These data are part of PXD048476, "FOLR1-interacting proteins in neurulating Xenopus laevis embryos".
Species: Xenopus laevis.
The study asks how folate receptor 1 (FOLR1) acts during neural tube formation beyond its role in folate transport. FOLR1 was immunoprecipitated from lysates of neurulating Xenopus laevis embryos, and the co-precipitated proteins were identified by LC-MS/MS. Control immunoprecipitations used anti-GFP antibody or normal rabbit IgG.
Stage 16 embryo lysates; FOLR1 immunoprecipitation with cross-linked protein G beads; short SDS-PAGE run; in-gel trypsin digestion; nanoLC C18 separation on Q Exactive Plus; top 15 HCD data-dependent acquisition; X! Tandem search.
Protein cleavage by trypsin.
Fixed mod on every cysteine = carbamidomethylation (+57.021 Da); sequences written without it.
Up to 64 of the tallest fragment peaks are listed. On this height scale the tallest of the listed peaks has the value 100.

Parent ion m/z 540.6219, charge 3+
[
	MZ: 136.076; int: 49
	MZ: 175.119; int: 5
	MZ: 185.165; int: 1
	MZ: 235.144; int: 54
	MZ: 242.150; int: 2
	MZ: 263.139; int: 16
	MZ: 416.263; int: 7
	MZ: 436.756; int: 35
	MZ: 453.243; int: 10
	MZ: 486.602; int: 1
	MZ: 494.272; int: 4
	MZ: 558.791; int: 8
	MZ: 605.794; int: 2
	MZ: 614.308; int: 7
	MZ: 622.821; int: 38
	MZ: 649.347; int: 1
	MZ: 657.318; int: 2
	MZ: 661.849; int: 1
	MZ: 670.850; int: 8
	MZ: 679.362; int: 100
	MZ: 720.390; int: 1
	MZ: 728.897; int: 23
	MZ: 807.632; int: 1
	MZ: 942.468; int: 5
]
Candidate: YVIQEDKRGDQIR
Confidence: 99%
Theoretical neutral mass: 1618.8427 Da | Precursor error: +0.7 ppm | Share of listed intensity explained: 96% | Backbone bonds with an ion: 8 of 12 | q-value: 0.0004 | Precursor neutral mass: 1618.844 Da
Ions assigned: 175.12 y1; 416.26 y3; 436.76 y7++; 494.27 y8++; 558.79 y9++; 622.82 y10++; 679.36 y11++; 453.24 y11+++; 728.90 y12++; 263.14 b2; 614.31 y10-NH3++; 670.85 y11-NH3++; 720.39 y12-NH3++; 235.14 a2; 242.15 int IQ; 136.08 imm(Y)